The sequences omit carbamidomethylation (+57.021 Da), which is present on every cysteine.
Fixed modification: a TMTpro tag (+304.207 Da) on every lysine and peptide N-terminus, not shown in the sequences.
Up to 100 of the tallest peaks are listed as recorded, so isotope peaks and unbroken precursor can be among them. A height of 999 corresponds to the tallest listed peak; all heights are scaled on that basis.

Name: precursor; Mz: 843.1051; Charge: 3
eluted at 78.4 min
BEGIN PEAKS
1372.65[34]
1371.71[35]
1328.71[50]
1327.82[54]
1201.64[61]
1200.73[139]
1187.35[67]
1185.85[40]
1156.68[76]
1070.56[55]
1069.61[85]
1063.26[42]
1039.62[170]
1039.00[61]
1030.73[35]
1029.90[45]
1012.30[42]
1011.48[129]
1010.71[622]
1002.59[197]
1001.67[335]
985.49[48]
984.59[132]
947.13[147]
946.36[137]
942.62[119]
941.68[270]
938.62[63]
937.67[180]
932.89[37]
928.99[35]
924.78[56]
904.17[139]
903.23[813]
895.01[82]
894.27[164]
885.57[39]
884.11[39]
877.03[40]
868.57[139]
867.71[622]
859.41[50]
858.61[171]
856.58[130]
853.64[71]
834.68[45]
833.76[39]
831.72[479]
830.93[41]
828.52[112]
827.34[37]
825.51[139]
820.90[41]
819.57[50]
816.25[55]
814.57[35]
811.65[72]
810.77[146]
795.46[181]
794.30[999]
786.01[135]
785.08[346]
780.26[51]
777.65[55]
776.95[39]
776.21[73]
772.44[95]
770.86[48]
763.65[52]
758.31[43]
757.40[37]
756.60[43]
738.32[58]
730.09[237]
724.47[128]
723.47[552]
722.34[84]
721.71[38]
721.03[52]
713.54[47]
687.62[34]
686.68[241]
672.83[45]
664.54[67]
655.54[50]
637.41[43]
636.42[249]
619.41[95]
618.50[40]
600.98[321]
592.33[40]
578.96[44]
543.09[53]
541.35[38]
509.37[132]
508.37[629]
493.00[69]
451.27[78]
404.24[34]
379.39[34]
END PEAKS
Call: VHSEVQTDGNSQFASQGK (0.99)
Mods: only the fixed ones
Intensity explained: 65%
Backbone bonds with an ion: 13 of 17
Precursor neutral mass: 2526.293 Da
Identified fragments:
451.27,y1
508.37,y2
636.42,y3
723.47,y4
1069.61,y7
1156.68,y8
1327.82,y10
664.54,y10^2
722.34,y11^2
772.44,y12^2
404.24,b1
541.35,b2
856.58,b5
984.59,b6
1200.73,b8
600.98,b8^2
1371.71,b10
686.68,b10^2
730.09,b11^2
867.71,b13^2
903.23,b14^2
946.36,b15^2
1010.71,b16^2
1039.00,b17^2
619.41,y3-17
785.08,b12-18^2
858.61,b13-18^2
937.67,b15-18^2
1001.67,b16-18^2
828.52,a5
794.30,b12^2 or y5
941.68,y6 or y15-18^2
509.37,y2 iso1
637.41,y3 iso1
724.47,y4 iso1
985.49,b6 iso1
1070.56,y7 iso1
1201.64,b8 iso1
1328.71,y10 iso1
1372.65,b10 iso1

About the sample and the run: The sample was prepared from Homo sapiens. Sample conditions: strain: HEK293A; material: cells; extract: streptavidin pulldown of biotinylated proteins; multiplexed conditions: Galphaq(Q209L)-TurboID, Galphaq(wild type)-TurboID, TurboID-CaaX control. The enzyme used for digestion was trypsin. For these measurements the instrument was Orbitrap Fusion and fragmentation was done by CID. Low-resolution MS/MS; allow 0.5 m/z on fragment masses.